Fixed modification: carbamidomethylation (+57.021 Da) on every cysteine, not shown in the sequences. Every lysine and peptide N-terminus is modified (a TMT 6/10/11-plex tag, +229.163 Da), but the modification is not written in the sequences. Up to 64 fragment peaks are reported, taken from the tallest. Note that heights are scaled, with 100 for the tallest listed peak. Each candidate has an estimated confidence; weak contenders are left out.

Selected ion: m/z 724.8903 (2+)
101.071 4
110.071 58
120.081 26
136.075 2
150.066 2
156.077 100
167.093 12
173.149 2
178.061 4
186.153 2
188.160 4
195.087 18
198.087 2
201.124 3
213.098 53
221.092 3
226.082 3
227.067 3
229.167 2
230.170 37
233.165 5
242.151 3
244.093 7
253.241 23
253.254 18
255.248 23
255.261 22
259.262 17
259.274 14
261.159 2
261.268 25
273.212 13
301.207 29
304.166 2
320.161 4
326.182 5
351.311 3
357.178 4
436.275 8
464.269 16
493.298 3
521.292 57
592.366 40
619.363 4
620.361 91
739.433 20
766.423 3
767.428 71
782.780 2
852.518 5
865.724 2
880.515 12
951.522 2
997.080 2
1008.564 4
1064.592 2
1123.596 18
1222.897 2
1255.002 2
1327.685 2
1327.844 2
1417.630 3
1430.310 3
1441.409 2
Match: AYGVFLQDLGH (confidence 0.99)
Formula: C65[13C]4H102N15[15N]O18 | Explained intensity: 77% | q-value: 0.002 | From protein: Thioredoxin peroxidase (MGAL_10B074677, A0A8B6GQK5) | Location: 170-180 | Measured neutral mass: 1447.766 Da | Stretches of unproven order: none
Assigned peaks:
101.071 4 imm(Q)
110.071 58 imm(H)
120.081 26 imm(F)
136.075 2 imm(Y)
150.066 2 ?
156.077 100 y1+
167.093 12 ?
173.149 2 ?
178.061 4 ?
186.153 2 ?
188.160 4 ?
195.087 18 y2-H2O+
198.087 2 ?
201.124 3 ?
213.098 53 y2+
221.092 3 internal-YG
226.082 3 ?
227.067 3 ?
229.167 2 ?
230.170 37 tag ion
233.165 5 internal-FL-CO
242.151 3 internal-LQ
244.093 7 internal-QD
253.241 23 ?
253.254 18 ?
255.248 23 ?
255.261 22 ?
259.262 17 ?
259.274 14 ?
261.159 2 internal-FL
261.268 25 ?
273.212 13 a1+
301.207 29 b1+
304.166 2 internal-GVF
320.161 4 internal-YGV
326.182 5 y3+
351.311 3 ?
357.178 4 internal-LQD
436.275 8 a2+
464.269 16 b2+
493.298 3 a3+
521.292 57 b3+
592.366 40 a4+
619.363 4 ?
620.361 91 b4+
739.433 20 a5+
766.423 3 ?
767.428 71 b5+
782.780 2 ?
852.518 5 a6+
865.724 2 ?
880.515 12 b6+
951.522 2 ?
997.080 2 ?
1008.564 4 b7+
1064.592 2 ?
1123.596 18 b8+
1222.897 2 ?
1255.002 2 ?
1327.685 2 ?
1327.844 2 ?
1417.630 3 ?
1430.310 3 ?
1441.409 2 ?

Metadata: Species of origin: Mytilus galloprovincialis. Protein digestion was performed with trypsin. Tandem mass spectra were obtained on LTQ Orbitrap Elite.